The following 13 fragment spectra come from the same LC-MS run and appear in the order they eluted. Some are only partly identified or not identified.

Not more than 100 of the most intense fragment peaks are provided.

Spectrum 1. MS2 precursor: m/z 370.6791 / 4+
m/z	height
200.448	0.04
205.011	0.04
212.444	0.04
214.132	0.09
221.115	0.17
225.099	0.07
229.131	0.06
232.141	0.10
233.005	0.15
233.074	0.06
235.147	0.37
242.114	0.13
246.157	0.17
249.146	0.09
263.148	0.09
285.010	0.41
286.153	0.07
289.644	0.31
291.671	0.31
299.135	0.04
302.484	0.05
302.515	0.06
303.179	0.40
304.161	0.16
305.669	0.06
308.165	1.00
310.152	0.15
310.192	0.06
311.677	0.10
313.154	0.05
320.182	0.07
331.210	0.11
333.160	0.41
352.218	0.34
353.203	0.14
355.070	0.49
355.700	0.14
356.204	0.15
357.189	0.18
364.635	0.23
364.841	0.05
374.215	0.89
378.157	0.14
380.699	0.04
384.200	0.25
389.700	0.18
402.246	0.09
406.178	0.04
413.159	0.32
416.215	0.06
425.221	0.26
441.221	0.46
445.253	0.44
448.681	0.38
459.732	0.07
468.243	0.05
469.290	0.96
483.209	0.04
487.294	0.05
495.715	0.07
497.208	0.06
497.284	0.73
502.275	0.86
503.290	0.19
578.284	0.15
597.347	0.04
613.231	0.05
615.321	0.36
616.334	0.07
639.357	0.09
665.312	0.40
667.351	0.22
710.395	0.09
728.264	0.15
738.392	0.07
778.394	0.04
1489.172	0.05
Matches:
* RPC(+119.00)HDPAPLQAR (0.85)
Matched intensity: 23%
Bonds covered: 7 of 11
Source protein: Fibroblast growth factor-binding protein 3 (FGFBP3, Q8TAT2)
Organism: Homo sapiens
Annotation:
m/z 246.157: y2 +AR
m/z 374.215: y3 +Q
m/z 487.294: y4 +L
m/z 613.231: b4
m/z 728.264: b5 +D
m/z 364.635: b5++
m/z 413.159: b6++ +P
m/z 448.681: b7++ +A
m/z 497.208: b8++ +P
m/z 229.131: y2-NH3
m/z 356.204: y3-H2O
m/z 357.189: y3-NH3
m/z 469.290: y4-H2O

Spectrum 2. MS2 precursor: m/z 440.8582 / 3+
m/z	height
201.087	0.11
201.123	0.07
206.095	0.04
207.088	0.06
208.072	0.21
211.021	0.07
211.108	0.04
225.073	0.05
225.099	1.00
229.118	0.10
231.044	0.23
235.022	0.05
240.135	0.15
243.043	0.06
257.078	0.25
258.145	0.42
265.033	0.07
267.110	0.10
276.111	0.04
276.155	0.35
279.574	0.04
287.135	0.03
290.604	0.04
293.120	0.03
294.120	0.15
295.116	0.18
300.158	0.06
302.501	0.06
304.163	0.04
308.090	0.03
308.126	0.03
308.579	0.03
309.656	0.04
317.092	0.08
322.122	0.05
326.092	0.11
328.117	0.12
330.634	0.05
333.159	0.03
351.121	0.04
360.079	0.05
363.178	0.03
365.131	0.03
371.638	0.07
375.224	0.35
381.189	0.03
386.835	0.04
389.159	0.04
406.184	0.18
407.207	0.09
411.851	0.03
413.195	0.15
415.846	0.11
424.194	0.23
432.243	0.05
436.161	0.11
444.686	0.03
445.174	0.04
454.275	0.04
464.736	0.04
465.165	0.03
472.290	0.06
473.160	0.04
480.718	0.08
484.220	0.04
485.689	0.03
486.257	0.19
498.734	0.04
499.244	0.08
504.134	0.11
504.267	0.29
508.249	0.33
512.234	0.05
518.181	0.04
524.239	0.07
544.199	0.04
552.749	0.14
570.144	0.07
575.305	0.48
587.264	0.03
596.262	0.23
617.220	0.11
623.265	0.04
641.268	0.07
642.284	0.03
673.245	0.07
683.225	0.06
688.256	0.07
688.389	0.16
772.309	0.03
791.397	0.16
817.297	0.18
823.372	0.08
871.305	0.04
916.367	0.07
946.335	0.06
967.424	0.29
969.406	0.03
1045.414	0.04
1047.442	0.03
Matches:
* SHC(+305.07)IAEVEK (0.90)
Matched intensity: 36%
Bonds covered: 6 of 8
Source protein: Albumin (ALB, P02769)
Organism: Bos taurus
Annotation:
m/z 276.155: y2 +EK
m/z 375.224: y3 +V
m/z 504.267: y4 +E
m/z 575.305: y5 +A
m/z 688.389: y6 +I
m/z 225.099: b2 +SH
m/z 317.092: b3++ +C(+305.07)
m/z 817.297: b5 +IA
m/z 946.335: b6 +E
m/z 1045.414: b7 +V
m/z 258.145: y2-H2O
m/z 486.257: y4-H2O
m/z 207.088: b2-H2O
m/z 308.090: b3-H2O++
m/z 300.158: AEV internal

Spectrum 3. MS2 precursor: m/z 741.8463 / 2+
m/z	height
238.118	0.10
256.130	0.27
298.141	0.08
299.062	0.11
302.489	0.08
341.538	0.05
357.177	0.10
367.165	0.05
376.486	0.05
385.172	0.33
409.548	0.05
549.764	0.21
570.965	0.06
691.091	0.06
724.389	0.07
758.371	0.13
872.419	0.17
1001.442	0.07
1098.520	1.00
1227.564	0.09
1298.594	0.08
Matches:
* SPAEPEGGPASEGAAR (0.90)
Matched intensity: 81%
Bonds covered: 5 of 15
Source protein: Macrophage colony-stimulating factor 1 (CSF1, P09603)
Organism: Homo sapiens
Annotation:
m/z 758.371: y8
m/z 872.419: y10 +GG
m/z 1098.520: y12 +PE
m/z 549.764: y12++
m/z 1227.564: y13 +E
m/z 1298.594: y14 +A
m/z 256.130: b3 +SPA
m/z 385.172: b4 +E
m/z 238.118: b3-H2O
m/z 367.165: b4-H2O
m/z 357.177: a4
m/z 298.141: PAE internal

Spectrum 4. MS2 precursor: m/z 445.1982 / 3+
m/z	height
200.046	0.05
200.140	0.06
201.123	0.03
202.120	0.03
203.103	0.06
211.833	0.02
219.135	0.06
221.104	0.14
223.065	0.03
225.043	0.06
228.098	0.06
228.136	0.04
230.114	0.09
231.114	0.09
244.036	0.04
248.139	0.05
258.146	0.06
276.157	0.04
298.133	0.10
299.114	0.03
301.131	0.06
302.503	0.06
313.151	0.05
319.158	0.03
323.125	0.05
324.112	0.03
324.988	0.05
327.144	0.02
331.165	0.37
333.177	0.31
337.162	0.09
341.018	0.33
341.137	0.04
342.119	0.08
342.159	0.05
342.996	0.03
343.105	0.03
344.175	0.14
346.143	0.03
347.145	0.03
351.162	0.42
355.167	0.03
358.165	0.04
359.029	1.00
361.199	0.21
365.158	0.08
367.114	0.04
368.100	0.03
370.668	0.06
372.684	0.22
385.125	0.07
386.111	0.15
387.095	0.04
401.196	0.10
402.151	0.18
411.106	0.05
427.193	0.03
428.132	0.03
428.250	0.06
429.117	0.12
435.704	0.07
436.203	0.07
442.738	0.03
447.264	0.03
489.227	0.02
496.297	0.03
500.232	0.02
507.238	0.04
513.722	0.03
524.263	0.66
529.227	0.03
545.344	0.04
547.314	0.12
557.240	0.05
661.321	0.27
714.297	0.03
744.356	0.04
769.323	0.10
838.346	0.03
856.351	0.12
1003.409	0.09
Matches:
* TTQFSC(+119.00)TLGEK (0.90)
Matched intensity: 18%
Bonds covered: 7 of 10
Source protein: Fatty acid-binding protein 5 (FABP5, Q01469)
Organism: Homo sapiens
Annotation:
m/z 276.157: y2 +EK
m/z 333.177: y3 +G
m/z 547.314: y5 +TL
m/z 769.323: y6 +C(+119.00)
m/z 856.351: y7 +S
m/z 1003.409: y8 +F
m/z 203.103: b2 +TT
m/z 331.165: b3 +Q
m/z 258.146: y2-H2O
m/z 428.250: y4-H2O
m/z 838.346: y7-H2O
m/z 557.240: y9-H2O++
m/z 313.151: b3-H2O

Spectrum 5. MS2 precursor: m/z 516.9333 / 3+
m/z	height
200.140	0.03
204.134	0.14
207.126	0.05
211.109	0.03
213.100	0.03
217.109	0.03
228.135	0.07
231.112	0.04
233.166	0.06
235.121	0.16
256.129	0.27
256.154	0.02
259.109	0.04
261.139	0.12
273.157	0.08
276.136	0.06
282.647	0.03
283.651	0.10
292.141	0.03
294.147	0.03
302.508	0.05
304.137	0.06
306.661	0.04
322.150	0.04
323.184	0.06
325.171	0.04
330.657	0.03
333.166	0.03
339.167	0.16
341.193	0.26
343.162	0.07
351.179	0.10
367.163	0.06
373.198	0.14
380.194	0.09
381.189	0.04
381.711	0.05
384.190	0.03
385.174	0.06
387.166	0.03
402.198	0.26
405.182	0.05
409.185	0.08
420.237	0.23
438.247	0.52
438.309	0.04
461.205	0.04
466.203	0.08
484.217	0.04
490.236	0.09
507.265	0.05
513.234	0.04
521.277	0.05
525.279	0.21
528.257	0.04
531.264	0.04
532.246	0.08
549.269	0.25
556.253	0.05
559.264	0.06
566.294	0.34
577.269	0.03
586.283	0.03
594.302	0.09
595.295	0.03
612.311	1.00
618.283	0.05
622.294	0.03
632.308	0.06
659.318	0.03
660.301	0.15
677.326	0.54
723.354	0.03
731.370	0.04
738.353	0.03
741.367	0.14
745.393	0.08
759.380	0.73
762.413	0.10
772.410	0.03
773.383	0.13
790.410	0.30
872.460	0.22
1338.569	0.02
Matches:
* SK(+57.02)EFQLFSSPHGK (0.70)
Annotation:
m/z 204.134: y2 +GK
m/z 341.193: y3 +H
m/z 438.247: y4 +P
m/z 525.279: y5 +S
m/z 612.311: y6 +S
m/z 306.661: y6++
m/z 759.380: y7 +F
m/z 380.194: y7++
m/z 872.460: y8 +L
m/z 273.157: b2 +SK(+57.02)
m/z 402.198: b3 +E
m/z 549.269: b4 +F
m/z 677.326: b5 +Q
m/z 339.167: b5++
m/z 790.410: b6 +L
m/z 323.184: y3-H2O
m/z 420.237: y4-H2O
m/z 507.265: y5-H2O
m/z 594.302: y6-H2O
m/z 741.367: y7-H2O
m/z 256.129: b2-NH3
m/z 384.190: b3-H2O
m/z 385.174: b3-NH3
m/z 532.246: b4-NH3
m/z 659.318: b5-H2O
m/z 660.301: b5-NH3
m/z 330.657: b5-NH3++
m/z 773.383: b6-NH3
m/z 521.277: a4
m/z 762.413: a6
m/z 207.126: PH-CO internal
m/z 235.121: PH internal
m/z 276.136: FQ internal
m/z 292.141: PHG internal
m/z 322.150: SPH internal
m/z 409.185: SSPH internal

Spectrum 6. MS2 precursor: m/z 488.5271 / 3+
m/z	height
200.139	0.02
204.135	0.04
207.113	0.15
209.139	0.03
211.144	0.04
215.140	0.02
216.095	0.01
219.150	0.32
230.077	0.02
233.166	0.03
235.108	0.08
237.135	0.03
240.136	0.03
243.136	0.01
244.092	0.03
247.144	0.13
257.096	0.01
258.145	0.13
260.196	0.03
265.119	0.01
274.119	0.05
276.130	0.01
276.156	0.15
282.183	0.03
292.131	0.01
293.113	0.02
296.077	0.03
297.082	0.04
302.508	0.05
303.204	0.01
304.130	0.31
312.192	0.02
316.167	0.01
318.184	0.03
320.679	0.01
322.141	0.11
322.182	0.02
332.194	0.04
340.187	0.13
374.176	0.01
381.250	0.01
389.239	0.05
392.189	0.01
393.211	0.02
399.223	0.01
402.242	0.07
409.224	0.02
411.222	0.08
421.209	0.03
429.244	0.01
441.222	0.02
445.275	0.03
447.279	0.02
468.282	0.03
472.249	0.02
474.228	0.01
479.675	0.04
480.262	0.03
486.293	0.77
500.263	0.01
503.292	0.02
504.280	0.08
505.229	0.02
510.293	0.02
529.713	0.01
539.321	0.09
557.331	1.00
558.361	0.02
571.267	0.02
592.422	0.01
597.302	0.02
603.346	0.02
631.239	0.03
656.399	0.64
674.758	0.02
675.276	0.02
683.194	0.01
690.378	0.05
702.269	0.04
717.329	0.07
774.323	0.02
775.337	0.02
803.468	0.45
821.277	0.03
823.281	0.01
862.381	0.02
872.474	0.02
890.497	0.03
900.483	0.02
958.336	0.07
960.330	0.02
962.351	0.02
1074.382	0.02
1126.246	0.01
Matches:
* TGEDVEMAC(+119.00)SFR (0.25)
Annotation:
m/z 322.182: y2 +FR
m/z 409.224: y3 +S
m/z 631.239: y4 +C(+119.00)
m/z 702.269: y5 +A
m/z 962.351: y7 +EM
m/z 392.189: y3-NH3

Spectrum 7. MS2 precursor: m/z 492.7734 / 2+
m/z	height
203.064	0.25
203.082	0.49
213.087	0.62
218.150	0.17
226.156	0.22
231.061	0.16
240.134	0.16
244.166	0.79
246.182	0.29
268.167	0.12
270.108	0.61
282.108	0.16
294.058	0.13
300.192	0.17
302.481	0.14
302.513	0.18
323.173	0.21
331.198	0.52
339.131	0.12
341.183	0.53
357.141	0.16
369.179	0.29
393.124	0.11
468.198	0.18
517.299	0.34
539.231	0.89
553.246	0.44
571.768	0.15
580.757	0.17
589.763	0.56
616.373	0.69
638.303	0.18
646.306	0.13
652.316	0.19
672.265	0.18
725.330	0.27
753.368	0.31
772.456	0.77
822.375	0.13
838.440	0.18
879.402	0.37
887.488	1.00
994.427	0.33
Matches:
* PDGVVSVSPK (0.99)
Matched intensity: 47%
Bonds covered: 8 of 9
Source protein: Calsyntenin-1 (CLSTN1, O94985)
Organism: Homo sapiens
Annotation:
m/z 244.166: y2 +PK
m/z 331.198: y3 +S
m/z 517.299: y5 +SV
m/z 616.373: y6 +V
m/z 772.456: y8 +GV
m/z 887.488: y9 +D
m/z 213.087: b2 +PD
m/z 270.108: b3 +G
m/z 369.179: b4 +V
m/z 838.440: b9
m/z 226.156: y2-H2O
m/z 341.183: a4

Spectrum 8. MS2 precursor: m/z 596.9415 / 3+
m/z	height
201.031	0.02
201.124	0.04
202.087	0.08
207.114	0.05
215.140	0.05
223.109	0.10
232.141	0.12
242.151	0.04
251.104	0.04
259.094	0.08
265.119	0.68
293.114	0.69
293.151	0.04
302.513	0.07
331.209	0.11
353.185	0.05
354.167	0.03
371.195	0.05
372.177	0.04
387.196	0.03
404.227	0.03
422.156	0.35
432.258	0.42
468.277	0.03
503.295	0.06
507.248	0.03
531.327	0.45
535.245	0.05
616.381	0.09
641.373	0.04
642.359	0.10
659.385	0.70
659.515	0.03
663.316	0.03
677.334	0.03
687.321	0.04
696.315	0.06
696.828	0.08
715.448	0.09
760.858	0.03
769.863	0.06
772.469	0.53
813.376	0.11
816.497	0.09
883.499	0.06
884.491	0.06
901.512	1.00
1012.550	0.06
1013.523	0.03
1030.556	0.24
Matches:
* YSFC(+119.00)TDHTVLVQTR (0.35)
Annotation:
m/z 404.227: y3 +QTR
m/z 503.295: y4 +V
m/z 616.381: y5 +L
m/z 715.448: y6 +V
m/z 816.497: y7 +T
m/z 769.863: y12++
m/z 813.376: y13++ +S
m/z 251.104: b2 +YS
m/z 387.196: y3-NH3
m/z 468.277: y8-H2O++
m/z 687.321: y11-H2O++
m/z 760.858: y12-H2O++
m/z 223.109: a2

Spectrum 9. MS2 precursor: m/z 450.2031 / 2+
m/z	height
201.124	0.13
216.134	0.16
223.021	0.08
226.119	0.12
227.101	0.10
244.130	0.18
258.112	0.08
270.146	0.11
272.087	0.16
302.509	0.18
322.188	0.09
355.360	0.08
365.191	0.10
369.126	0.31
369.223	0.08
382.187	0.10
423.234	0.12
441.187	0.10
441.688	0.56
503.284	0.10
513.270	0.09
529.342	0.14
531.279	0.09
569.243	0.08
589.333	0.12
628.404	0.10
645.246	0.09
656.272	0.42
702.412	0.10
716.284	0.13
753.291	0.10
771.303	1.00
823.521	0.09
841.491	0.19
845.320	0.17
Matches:
* KDSSLC(+119.00)K (0.90)
Matched intensity: 59%
Bonds covered: 5 of 6
Source protein: Serotransferrin (TF, P02787)
Organism: Homo sapiens
Annotation:
m/z 369.126: y2 +C(+119.00)K
m/z 569.243: y4 +SL
m/z 656.272: y5 +S
m/z 771.303: y6 +D
m/z 244.130: b2 +KD
m/z 531.279: b5 +SSL
m/z 753.291: b6 +C(+119.00)
m/z 226.119: b2-H2O
m/z 227.101: b2-NH3
m/z 513.270: b5-H2O
m/z 216.134: a2
m/z 503.284: a5
m/z 441.688: precursor-NH3++
m/z 201.124: SL internal

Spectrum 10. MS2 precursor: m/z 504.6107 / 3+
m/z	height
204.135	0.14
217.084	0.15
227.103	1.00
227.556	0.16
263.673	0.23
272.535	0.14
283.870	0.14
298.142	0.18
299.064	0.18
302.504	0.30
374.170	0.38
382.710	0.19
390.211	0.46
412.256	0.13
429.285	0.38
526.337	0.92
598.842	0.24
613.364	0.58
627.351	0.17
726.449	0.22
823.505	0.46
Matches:
* ESVPEFPLSPPK(+57.02)K (0.50)
* ESVPEFPLSPPKK(+57.02) (0.20)
Too few site-determining ions to place the modification firmly.
Annotation (first sequence):
m/z 429.285: y3 +PK(+57.02)K
m/z 526.337: y4 +P
m/z 263.673: y4++
m/z 613.364: y5 +S
m/z 726.449: y6 +L
m/z 823.505: y7 +P
m/z 412.256: y7++
m/z 598.842: y10++ +PEF
m/z 217.084: b2 +ES
m/z 298.142: b3-H2O
m/z 227.103: PE internal
m/z 374.170: PEF internal

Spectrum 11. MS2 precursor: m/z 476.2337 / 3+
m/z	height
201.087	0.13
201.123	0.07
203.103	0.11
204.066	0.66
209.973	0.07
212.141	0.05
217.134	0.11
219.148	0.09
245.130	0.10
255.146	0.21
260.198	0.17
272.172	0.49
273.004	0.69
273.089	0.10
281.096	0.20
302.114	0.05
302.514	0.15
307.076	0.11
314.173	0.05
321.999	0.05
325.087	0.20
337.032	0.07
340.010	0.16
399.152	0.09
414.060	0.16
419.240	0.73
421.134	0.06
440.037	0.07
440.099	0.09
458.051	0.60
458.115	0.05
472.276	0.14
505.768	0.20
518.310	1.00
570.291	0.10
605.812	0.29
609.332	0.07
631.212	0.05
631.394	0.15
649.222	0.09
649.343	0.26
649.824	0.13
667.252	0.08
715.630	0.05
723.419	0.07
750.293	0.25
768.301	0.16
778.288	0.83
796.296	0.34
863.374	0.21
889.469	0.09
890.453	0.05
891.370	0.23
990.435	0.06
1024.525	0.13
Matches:
* ESAEVEEIVFPR + a sodium ion in place of a proton (+21.982 Da) (site open) (0.90)
Source protein: Cadherin-2 (CDH2, P19022)
Organism: Homo sapiens
Annotation:
m/z 272.172: y2 +PR
m/z 419.240: y3 +F
m/z 518.310: y4 +V
m/z 631.394: y5 +I
m/z 505.768: y8++ +VE(+21.98)E
m/z 570.291: y9++ +E
m/z 605.812: y10++ +A
m/z 667.252: b6
m/z 796.296: b7 +E
m/z 255.146: y2-NH3
m/z 399.152: b4-H2O
m/z 778.288: b7-H2O
m/z 891.370: b8-H2O
m/z 990.435: b9-H2O
m/z 768.301: a7
m/z 201.087: AE internal
m/z 217.134: FP-CO internal
m/z 245.130: FP internal

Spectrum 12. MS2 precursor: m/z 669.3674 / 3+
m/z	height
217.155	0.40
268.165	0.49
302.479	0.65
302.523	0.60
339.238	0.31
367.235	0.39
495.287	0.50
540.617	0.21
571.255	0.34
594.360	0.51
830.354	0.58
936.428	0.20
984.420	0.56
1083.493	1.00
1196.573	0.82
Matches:
* KEGEEADAPGVIPGIVGAVVV (0.90)
Matched intensity: 56%
Bonds covered: 5 of 20
Source protein: CD99 antigen (CD99, P14209)
Organism: Homo sapiens
Annotation:
m/z 217.155: y2 +VV
m/z 830.354: b8
m/z 984.420: b10 +PG
m/z 1083.493: b11 +V
m/z 1196.573: b12 +I
m/z 268.165: IPG internal
m/z 367.235: PGVI internal

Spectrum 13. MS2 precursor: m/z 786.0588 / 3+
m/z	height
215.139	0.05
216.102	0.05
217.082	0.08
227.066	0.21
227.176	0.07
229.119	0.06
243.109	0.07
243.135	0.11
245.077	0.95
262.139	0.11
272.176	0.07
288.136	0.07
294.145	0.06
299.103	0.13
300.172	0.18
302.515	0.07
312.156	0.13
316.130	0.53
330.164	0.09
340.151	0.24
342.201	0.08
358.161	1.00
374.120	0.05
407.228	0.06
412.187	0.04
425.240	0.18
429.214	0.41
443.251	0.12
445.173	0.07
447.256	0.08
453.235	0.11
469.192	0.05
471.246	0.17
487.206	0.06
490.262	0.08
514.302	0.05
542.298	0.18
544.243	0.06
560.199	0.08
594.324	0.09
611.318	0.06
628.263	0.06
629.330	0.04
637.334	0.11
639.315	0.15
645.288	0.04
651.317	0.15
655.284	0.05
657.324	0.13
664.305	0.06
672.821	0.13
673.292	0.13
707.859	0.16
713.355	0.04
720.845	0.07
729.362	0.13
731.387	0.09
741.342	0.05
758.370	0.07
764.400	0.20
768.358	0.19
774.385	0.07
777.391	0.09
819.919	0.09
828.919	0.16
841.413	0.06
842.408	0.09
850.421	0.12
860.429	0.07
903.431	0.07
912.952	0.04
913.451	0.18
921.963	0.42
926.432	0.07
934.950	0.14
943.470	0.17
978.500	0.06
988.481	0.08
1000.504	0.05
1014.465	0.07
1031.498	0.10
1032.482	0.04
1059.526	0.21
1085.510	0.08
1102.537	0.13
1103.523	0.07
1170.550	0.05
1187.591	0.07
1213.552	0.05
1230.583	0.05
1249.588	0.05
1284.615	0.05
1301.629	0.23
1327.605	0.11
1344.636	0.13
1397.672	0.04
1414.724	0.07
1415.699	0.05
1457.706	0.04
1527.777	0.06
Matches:
* EDLIWELLNQAQEHFGK(+43.01)DK (0.70)
Annotation:
m/z 262.139: y2 +DK
m/z 490.262: y4 +GK(+43.01)
m/z 637.334: y5 +F
m/z 774.385: y6 +H
m/z 903.431: y7 +E
m/z 1031.498: y8 +Q
m/z 1102.537: y9 +A
m/z 1230.583: y10 +Q
m/z 1344.636: y11 +N
m/z 672.821: y11++
m/z 1457.706: y12 +L
m/z 729.362: y12++
m/z 850.421: y14++ +EL
m/z 943.470: y15++ +W
m/z 245.077: b2 +ED
m/z 358.161: b3 +L
m/z 471.246: b4 +I
m/z 657.324: b5 +W
m/z 860.429: b14++
m/z 1014.465: y8-NH3
m/z 1085.510: y9-NH3
m/z 1213.552: y10-NH3
m/z 1327.605: y11-NH3
m/z 664.305: y11-NH3++
m/z 720.845: y12-NH3++
m/z 777.391: y13-NH3++
m/z 841.413: y14-H2O++
m/z 934.950: y15-NH3++
m/z 227.066: b2-H2O
m/z 340.151: b3-H2O
m/z 453.235: b4-H2O
m/z 639.315: b5-H2O
m/z 768.358: b6-H2O
m/z 217.082: a2
m/z 330.164: a3
m/z 443.251: a4
m/z 629.330: a5
m/z 215.139: EL-CO internal
m/z 227.176: LI internal
m/z 229.119: DL internal
m/z 243.109: NQ internal
m/z 243.135: EL internal
m/z 272.176: IW-CO internal
m/z 288.136: WE-CO internal
m/z 300.172: IW internal
m/z 316.130: WE internal
m/z 342.201: DLI internal
m/z 429.214: IWE internal
m/z 542.298: LIWE internal

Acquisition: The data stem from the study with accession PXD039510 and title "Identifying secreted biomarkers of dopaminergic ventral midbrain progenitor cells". The analysed material came from Homo sapiens. Sample details: method: label-free LC-MS/MS, Q Exactive HF-X. The enzyme used for digestion was trypsin. Fragmentation method: HCD.